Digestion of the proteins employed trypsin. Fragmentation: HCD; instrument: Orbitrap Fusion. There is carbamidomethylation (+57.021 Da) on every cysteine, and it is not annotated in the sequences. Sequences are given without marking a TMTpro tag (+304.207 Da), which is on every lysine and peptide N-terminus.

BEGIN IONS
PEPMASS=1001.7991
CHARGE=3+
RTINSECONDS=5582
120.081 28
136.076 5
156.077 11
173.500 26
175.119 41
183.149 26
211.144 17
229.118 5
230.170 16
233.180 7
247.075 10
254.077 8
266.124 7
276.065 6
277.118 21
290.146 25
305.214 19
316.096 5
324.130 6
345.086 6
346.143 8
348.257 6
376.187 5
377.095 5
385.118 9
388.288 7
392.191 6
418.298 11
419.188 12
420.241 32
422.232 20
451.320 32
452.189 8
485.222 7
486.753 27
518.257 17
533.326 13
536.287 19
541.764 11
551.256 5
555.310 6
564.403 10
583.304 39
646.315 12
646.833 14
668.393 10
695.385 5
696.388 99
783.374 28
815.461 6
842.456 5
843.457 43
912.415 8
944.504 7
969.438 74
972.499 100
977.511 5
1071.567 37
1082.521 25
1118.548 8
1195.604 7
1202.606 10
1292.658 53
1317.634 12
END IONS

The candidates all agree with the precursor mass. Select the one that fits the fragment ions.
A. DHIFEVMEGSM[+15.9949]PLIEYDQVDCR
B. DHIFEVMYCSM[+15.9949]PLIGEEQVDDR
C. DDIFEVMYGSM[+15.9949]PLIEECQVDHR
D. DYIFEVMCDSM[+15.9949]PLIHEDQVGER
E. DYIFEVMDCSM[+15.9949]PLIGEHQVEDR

E

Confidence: very high, 99%
Fragment ions:
b5: 972.499
b3: 696.388
y8: 969.438
y11: 1292.658
b4: 843.457
y1: 175.119
b2: 583.304
b6: 1071.567
b1: 420.241
y6: 783.374
immonium F: 120.081
int PL-CO: 183.149
y9: 1082.521
y2: 290.146
int FE: 277.118
intact tag: 305.214
int PL: 211.144
y4: 518.257
y11++: 646.833
b8: 1317.634
y5: 646.315
y3: 419.188
y9++: 541.764
int MD: 247.075
a3: 668.393
b7: 1202.606
int VMD: 346.143
int GEHQ: 452.189
y7: 912.415
y10: 1195.604
int HQ: 266.124
a5: 944.504
y8++: 485.222
a2: 555.310
int GEH: 324.130
int DC: 276.065
a4: 815.461
y6++: 392.191
immonium Y: 136.076
int FEV: 376.187
int EV: 229.118